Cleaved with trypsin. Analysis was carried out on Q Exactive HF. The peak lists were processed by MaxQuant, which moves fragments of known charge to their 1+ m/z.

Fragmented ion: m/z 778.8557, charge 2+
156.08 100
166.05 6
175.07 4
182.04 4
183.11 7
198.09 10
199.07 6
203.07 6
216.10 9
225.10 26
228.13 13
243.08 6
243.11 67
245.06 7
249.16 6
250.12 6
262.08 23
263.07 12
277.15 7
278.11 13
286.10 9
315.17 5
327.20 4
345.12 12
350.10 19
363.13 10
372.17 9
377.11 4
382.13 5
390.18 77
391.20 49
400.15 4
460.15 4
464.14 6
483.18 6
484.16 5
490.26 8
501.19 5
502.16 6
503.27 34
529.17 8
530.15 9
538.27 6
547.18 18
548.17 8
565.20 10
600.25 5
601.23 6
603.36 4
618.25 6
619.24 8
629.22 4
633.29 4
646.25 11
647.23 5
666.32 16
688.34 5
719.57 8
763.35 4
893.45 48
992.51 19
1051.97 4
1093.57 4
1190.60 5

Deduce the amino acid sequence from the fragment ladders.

The precursor is at m/z 778.8557, its charge is 2+, and its neutral mass is 1555.697 Da.

Beginning at water plus a proton (19.018), read the y ions from the C-terminus:
y1 156.08: +137.06 = H
y2 243.11: +87.03 = S
y3 390.18: +147.07 = F
y4 503.27: +113.09 = L/I
y5 666.32: +163.05 = Y
y7 893.45: +227.13 = a gap that could be A + R, or L/I + N, or Q + V
y8 992.51: +99.06 = V
y9 1093.57: +101.06 = T
From the last y ion to the intact peptide (MH+): 463.13 = a stretch that the mass alone does not identify

Reading the b ions from the N-terminus, with a proton (1.007) as the start:
b2 203.07: +202.06 = a gap that could be A + M, or C + V, or D + S
b3 350.10: +147.03 = M(+15.99)
b4 464.14: +114.04 = N
b5 565.20: +101.06 = T

Partial sequence: [202.06]M(ox)NTV[227.13]YLFSH. Leu and Ile weigh the same, so both are written L.

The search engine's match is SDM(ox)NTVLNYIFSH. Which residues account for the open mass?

The gap of 202.06 is SD, calculated 202.059.
The gap of 227.13 is LN, calculated 227.127.
Whole peptide: calculated 1555.698 Da, measured 1555.697.

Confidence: firm
Ions assigned:
156.08 y1
175.07 a2
198.09 int(NT-H2O)
203.07 b2
216.10 int(NT)
225.10 y2-H2O
228.13 int(LN)
243.11 y2
249.16 int(YI-CO)
250.12 int(NY-CO)
262.08 int(M(ox)N)
263.07 int(DM(ox))
277.15 int(YI)
278.11 int(NY)
286.10 b3-CH4SO
315.17 int(NTV)
327.20 int(VLN)
345.12 int(M(ox)NT-H2O)
350.10 b3
363.13 int(M(ox)NT)
372.17 y3-H2O
377.11 int(DM(ox)N)
390.18 y3
391.20 int(LNY)
464.14 b4
490.26 int(VLNY)
501.19 b5-CH4SO
503.27 y4
538.27 int(NYIF)
547.18 b5-H2O
548.17 b5-NH3
565.20 b5
646.25 b6-H2O
647.23 b6-NH3
666.32 y5
763.35 y6-NH3
893.45 y7
992.51 y8
1093.57 y9
1190.60 y10-NH3